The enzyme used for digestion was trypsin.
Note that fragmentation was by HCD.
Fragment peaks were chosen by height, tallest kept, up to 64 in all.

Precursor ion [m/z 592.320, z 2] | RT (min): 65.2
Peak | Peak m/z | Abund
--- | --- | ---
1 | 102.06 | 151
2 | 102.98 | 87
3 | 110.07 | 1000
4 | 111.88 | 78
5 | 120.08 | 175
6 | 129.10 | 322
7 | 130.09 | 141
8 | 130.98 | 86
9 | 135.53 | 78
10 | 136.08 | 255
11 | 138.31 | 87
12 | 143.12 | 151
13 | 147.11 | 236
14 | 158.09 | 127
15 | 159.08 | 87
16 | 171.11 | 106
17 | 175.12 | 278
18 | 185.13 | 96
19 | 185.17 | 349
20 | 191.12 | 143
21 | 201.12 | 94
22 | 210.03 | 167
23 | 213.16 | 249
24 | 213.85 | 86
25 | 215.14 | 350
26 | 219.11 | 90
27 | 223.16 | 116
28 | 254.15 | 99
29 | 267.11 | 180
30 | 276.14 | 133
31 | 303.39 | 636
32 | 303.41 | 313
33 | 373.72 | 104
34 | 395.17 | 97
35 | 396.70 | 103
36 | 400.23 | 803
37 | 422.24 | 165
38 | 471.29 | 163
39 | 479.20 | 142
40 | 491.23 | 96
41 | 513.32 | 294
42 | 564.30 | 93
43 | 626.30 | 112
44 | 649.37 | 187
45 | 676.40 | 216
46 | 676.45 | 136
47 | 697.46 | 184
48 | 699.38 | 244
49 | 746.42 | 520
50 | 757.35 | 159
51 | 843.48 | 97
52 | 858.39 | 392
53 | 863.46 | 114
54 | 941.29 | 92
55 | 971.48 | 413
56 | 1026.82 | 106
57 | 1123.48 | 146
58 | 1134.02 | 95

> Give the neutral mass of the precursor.
Neutral mass: 1182.625 Da; formula: (m/z − 1.00728) × 2.

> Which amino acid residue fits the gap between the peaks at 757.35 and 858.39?
The step is 101.04; threonine (T) has residue mass 101.05 and matches it.

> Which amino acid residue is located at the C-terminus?
Arginine (R).

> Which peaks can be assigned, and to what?
175.12 is y1 | 626.30 is y5 | 757.35 is y6 | 858.39 is y7 | 971.48 is y8 | 213.16 is b2 | 158.09 is y1-17 | 185.17 is a2 | 102.06 is Imm-E | 110.07 is Imm-H

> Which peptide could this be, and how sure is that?
VIITMEHNAR [near certain]

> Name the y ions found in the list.
y1, y5, y6, y7 and y8.

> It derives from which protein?
Succinyl-CoA:3-ketoacid-coenzyme A transferase, mitochondrial (Scot, Q9W058), residues 433 to 442; number of other genes with the same peptide: 1.

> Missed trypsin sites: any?
None present.

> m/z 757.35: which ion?
m/z 757.35: y6, the last 6 residues (MEHNAR), charge 1+.